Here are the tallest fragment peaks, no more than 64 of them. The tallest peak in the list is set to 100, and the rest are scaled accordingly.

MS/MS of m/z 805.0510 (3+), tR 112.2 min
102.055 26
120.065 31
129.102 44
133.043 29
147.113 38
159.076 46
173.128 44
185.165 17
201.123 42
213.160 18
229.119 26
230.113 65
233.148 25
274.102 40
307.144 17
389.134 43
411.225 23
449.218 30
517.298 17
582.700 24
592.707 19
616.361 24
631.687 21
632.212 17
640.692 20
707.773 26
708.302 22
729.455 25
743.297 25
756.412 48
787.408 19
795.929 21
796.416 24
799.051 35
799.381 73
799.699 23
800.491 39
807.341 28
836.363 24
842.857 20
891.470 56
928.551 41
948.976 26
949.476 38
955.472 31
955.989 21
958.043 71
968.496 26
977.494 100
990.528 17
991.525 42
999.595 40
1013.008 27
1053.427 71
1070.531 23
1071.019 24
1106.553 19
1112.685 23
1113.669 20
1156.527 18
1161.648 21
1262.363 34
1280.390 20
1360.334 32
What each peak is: no ion series assigned
Hits: unassigned

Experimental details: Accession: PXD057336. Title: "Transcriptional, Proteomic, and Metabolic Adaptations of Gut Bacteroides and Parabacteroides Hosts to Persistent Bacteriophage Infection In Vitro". Protein cleavage by trypsin. Fragmentation was carried out by HCD, with Orbitrap Exploris 480 as the instrument.